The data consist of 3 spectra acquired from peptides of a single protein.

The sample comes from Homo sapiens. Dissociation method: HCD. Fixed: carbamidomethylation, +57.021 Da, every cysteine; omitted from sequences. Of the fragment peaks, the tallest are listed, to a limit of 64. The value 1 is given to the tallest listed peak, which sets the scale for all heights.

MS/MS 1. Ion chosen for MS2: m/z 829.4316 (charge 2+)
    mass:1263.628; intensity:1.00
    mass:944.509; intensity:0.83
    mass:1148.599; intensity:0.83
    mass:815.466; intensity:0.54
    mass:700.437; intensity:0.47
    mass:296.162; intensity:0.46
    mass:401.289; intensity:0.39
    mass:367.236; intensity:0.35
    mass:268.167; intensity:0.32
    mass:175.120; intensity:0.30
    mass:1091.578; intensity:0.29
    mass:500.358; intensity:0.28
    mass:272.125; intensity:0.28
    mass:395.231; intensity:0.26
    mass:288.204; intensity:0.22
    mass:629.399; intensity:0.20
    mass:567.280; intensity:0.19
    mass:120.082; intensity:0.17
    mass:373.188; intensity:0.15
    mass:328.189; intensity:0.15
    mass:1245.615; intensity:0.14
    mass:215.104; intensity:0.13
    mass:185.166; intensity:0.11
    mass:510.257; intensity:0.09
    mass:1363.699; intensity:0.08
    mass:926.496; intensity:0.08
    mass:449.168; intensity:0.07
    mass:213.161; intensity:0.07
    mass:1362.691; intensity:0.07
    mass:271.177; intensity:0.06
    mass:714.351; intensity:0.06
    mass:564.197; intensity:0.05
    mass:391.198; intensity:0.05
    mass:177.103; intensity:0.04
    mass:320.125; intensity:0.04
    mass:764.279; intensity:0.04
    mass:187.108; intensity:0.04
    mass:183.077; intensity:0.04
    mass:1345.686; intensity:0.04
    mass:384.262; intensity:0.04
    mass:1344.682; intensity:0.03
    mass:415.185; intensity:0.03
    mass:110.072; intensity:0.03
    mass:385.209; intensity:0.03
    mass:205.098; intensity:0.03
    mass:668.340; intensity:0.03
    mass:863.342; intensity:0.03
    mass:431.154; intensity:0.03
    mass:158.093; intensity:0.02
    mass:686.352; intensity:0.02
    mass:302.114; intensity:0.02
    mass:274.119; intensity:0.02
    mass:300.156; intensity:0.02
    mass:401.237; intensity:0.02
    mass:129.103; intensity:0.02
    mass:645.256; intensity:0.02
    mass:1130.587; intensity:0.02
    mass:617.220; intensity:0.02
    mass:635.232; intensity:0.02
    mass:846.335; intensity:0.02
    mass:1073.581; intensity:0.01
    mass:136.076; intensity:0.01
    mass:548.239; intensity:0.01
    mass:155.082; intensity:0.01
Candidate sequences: {"[-17.0265]-QAIVDGFEDAEVLLR": "near certain"}
Fragment annotation: y1 = 175.120; y2 = 288.204; y3 = 401.289; y4 = 500.358; y5 = 629.399; y6 = 700.437; y7 = 815.466; y8 = 944.509; y9 = 1091.578; y10 = 1148.599; y11 = 1263.628; y12 = 1362.691; b2 = 183.077; b3 = 296.162; b4 = 395.231; b5 = 510.257; b6 = 567.280; b7 = 714.351; y1-NH3 = 158.093; y2-NH3 = 271.177; y3-NH3 = 384.262; y8-H2O = 926.496; y10-H2O = 1130.587; y11-H2O = 1245.615; y12-H2O = 1344.682; a2 = 155.082; a3 = 268.167; a4 = 367.236; a7 = 686.352; int GF-CO = 177.103; int IV-CO = 185.166; int VD-CO = 187.108; int GF = 205.098; int IV = 213.161; int VD = 215.104; int VDG = 272.125; int AEV = 300.156; int DGF = 320.125; int IVD = 328.189; int IVDG = 385.209; int DAEV = 415.185; int DGFE = 449.168; imm(F) = 120.082; y12-H2O M+1 = 1345.686; y12 M+1 = 1363.699

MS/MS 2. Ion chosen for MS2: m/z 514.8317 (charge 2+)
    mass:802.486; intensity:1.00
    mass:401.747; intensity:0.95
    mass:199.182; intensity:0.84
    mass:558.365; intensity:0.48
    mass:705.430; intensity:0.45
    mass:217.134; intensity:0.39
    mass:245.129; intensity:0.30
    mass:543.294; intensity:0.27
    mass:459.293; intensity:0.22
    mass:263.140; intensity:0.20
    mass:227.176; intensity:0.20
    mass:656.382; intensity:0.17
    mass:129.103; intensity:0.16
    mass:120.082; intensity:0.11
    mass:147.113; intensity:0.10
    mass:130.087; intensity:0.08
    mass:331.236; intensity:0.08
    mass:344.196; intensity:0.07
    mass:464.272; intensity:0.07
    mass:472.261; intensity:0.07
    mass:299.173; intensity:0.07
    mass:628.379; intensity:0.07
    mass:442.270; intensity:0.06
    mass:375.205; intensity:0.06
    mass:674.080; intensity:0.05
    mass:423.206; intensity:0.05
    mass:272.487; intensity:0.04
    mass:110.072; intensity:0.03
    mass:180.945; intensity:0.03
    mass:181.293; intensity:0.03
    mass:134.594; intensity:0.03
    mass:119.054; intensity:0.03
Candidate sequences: {"ILPFVQALK": "near certain"}
Fragment annotation: y1 = 147.113; y3 = 331.236; y4 = 459.293; y5 = 558.365; y6 = 705.430; y7 = 802.486; y7++ = 401.747; b2 = 227.176; y1-H2O = 129.103; y1-NH3 = 130.087; y4-NH3 = 442.270; a2 = 199.182; int PF-CO = 217.134; int PF = 245.129; int VQA = 299.173; int PFV = 344.196; int FVQ = 375.205; int PFVQ = 472.261; int PFVQA = 543.294; int PFVQAL = 656.382; imm(F) = 120.082

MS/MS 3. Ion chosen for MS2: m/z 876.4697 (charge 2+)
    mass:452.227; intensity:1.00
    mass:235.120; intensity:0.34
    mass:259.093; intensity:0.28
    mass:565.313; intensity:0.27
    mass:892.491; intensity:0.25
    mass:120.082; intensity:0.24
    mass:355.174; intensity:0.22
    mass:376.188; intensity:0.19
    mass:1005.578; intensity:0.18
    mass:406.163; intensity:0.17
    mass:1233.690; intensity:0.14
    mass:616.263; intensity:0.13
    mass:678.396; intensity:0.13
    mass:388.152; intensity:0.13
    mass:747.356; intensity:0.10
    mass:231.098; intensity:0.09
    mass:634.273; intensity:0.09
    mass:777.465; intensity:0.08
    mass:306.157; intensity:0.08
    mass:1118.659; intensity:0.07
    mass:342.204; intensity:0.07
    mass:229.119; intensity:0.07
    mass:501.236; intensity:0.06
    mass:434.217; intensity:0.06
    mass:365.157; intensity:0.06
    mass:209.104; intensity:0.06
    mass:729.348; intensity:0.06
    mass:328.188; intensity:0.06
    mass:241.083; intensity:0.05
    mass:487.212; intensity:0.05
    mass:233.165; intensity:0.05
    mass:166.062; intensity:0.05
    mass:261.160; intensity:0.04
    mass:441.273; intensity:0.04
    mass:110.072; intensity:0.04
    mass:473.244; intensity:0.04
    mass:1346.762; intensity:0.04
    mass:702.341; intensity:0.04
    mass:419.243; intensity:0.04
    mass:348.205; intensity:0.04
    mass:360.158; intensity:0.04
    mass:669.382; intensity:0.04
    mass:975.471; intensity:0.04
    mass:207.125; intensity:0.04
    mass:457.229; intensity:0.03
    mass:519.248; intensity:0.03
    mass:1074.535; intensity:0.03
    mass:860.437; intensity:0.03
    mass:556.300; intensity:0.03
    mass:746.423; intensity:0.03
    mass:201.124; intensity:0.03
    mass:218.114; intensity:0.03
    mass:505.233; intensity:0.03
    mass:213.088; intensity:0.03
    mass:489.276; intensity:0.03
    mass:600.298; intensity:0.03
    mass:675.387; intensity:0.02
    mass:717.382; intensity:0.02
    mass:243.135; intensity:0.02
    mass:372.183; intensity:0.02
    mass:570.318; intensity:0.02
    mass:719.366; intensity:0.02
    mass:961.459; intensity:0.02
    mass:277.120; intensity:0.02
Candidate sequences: {"EEFLDLLDVLLPHAQ": "near certain"}
Fragment annotation: y2 = 218.114; y3 = 355.174; y4 = 452.227; y5 = 565.313; y6 = 678.396; y7 = 777.465; y8 = 892.491; y9 = 1005.578; y10 = 1118.659; y11 = 1233.690; y12 = 1346.762; b2 = 259.093; b3 = 406.163; b4 = 519.248; b5 = 634.273; b6 = 747.356; b7 = 860.437; b8 = 975.471; b9 = 1074.535; y4-H2O = 434.217; b2-H2O = 241.083; b3-H2O = 388.152; b4-H2O = 501.236; b5-H2O = 616.263; b6-H2O = 729.348; a2 = 231.098; a6 = 719.366; int LD-CO = 201.124; int PH-CO = 207.125; int HA = 209.104; int LD = 229.119; int FL-CO = 233.165; int PH = 235.120; int FL = 261.160; int EF = 277.120; int PHA = 306.157; int LDV = 328.188; int LDL = 342.204; int LPH = 348.205; int FLD = 376.188; int LPHA = 419.243; int LLDV = 441.273; int DLLD = 457.229; int FLDL = 489.276; int EFLD = 505.233; imm(H) = 110.072; imm(F) = 120.082

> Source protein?
U6 snRNA phosphodiesterase 1 (USB1, Q9BQ65).

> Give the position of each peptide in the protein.
EEFLDLLDVLLPHAQ (93-107), ILPFVQALK (134-142), QAIVDGFEDAEVLLR (231-245).

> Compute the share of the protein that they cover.
The coverage comes to 39 of 265 residues, or 15%.